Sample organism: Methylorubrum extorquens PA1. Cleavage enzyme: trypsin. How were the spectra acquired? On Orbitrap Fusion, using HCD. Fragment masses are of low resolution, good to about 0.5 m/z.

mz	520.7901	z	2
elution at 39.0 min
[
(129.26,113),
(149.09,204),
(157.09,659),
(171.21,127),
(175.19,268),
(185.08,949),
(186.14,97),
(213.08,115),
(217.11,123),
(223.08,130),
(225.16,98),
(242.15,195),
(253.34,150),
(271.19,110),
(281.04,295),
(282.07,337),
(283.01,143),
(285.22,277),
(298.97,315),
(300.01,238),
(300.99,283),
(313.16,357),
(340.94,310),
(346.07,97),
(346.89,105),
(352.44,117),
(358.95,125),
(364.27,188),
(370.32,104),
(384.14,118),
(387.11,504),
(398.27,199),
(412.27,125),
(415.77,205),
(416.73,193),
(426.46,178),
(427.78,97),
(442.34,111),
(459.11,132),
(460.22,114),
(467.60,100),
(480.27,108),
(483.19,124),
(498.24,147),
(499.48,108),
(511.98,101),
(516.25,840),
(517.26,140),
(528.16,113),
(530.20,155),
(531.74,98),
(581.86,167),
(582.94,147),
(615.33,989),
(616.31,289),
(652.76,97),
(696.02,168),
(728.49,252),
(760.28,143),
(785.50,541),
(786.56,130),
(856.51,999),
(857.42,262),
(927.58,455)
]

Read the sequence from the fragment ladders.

The neutral mass of the precursor (m/z 520.7901, 2+) is 1039.566 Da.

y series, read from the C-terminus, starting from water plus a proton (19.018):
y1 175.19: +156.17 = R
y3 387.11: +211.92 = a mass that would fit D + P, or L/I + V
y4 516.25: +129.14 = E
y5 615.33: +99.08 = V
y6 728.49: +113.16 = L/I
y7 785.50: +57.01 = G
y8 856.51: +71.01 = A
y9 927.58: +71.07 = A
Whole peptide (MH+) minus the last y ion: 112.99 = L/I

For the b series, read from the N-terminus and start from a proton (1.007):
b2 185.08: +184.07 = a mass that would fit A + L/I, or P + S
b? 313.16: +128.08 = a mass that would fit K/Q, or A + G
b? 426.46: +113.30 = L/I

Putting the steps together: LAAGLVE[gap 211.92]R. This is not a full sequence. L stands for leucine or isoleucine, which have the same mass.

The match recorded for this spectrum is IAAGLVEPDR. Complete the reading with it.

211.92 Da is PD, whose residues add up to 212.080.
Its calculated mass is 1039.566 Da, and the precursor gives 1039.566.

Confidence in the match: 0.99
Assignments:
175.19: y1
387.11: y3
516.25: y4
615.33: y5
728.49: y6
785.50: y7
856.51: y8
927.58: y9
185.08: b2
313.16: b4
426.46: b5
498.24: y4-18
157.09: a2
285.22: a4
511.98: precursor-18(2+)
517.26: y4 M+1
616.31: y5 M+1
786.56: y7 M+1
857.42: y8 M+1